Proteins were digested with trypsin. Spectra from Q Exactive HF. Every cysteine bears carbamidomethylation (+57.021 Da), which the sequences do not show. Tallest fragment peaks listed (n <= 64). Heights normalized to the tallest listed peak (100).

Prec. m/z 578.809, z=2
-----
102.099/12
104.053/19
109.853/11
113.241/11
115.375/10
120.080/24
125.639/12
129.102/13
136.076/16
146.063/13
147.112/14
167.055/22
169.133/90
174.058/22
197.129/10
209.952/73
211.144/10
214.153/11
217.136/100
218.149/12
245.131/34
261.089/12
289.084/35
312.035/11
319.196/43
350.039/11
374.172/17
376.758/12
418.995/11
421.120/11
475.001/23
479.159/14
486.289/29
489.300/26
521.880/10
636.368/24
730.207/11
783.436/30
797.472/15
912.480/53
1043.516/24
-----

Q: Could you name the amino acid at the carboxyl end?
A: Lysine, written K.

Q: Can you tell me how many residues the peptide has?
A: A total of 10 residues.

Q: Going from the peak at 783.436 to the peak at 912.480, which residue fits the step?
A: It works out to 129.044, which fits glutamate (E) (residue mass 129.043).

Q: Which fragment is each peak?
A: 147.112 -> y1+ +K; 218.149 -> y2+ +A; 319.196 -> y3+ +T; 489.300 -> y5+ +GI; 636.368 -> y6+ +F; 783.436 -> y7+ +F; 912.480 -> y8+ +E; 1043.516 -> y9+ +M; 245.131 -> b2+ +IM; 374.172 -> b3+ +E; 129.102 -> y1-H2O+; 217.136 -> a2+; 261.089 -> int(ME); 104.053 -> M immonium; 120.080 -> F immonium

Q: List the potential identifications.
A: IMEFFGITAK, probability 0.99

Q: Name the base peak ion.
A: The peak at m/z 217.136 is assigned to a2+, which represents the first 2 residues (IM), charge 1+, minus CO.

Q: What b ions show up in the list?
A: b2 and b3.

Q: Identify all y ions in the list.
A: y1, y2, y3, y5, y6, y7, y8 and y9.

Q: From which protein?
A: Protein disulfide-isomerase (LOC116295368, A0A6P8I2E5, Actinia tenebrosa), residues 297 to 306.